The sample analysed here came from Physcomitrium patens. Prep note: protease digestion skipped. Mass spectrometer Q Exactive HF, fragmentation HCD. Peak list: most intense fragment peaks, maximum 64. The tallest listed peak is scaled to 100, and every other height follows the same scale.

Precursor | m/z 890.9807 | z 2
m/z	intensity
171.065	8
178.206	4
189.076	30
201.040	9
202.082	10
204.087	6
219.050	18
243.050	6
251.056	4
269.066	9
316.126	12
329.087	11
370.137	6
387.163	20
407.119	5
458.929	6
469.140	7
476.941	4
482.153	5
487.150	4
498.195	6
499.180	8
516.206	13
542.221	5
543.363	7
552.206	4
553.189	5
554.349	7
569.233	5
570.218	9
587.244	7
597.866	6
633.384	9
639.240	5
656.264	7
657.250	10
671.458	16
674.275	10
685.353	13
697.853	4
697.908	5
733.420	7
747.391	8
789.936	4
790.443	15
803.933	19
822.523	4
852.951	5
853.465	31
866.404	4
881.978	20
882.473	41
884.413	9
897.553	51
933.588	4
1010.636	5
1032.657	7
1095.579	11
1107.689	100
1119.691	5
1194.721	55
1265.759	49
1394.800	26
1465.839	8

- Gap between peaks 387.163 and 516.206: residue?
  Gap 129.043: glutamate (E), residue mass 129.043.

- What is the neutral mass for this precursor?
  The expression (m/z − 1.00728) × 2 evaluates to 1779.947 Da.

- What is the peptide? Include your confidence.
  SNNAEASPLPEKRVLVG - 99%

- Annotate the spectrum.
  543.363 is y5, 671.458 is y6, 897.553 is y8, 1010.636 is y9, 1107.689 is y10, 554.349 is y10 2+, 1194.721 is y11, 597.866 is y11 2+, 1265.759 is y12, 633.384 is y12 2+, 1394.800 is y13, 697.908 is y13 2+, 1465.839 is y14, 733.420 is y14 2+, 790.443 is y15 2+, 202.082 is b2, 316.126 is b3, 387.163 is b4, 516.206 is b5, 587.244 is b6, 674.275 is b7, 884.413 is b9, 697.853 is b13 2+, 747.391 is b14 2+, 803.933 is b15 2+, 853.465 is b16 2+, 370.137 is b4-NH3, 498.195 is b5-H2O, 499.180 is b5-NH3, 569.233 is b6-H2O, 570.218 is b6-NH3, 656.264 is b7-H2O, 657.250 is b7-NH3, 866.404 is b9-H2O, 881.978 is precursor-H2O 2+, 882.473 is precursor-NH3 2+

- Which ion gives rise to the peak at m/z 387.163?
  That peak, m/z 387.163, is b4: the first 4 residues (SNNA), charge 1+.

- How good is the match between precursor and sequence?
  Against the calculated m/z of 890.9812, the error is -0.6 ppm.

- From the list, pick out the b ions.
  b2, b3, b4, b5, b6, b7, b9, b13, b14, b15 and b16.

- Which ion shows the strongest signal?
  The ion at m/z 1107.689 is y10, corresponding to the last 10 residues (PLPEKRVLVG), charge 1+.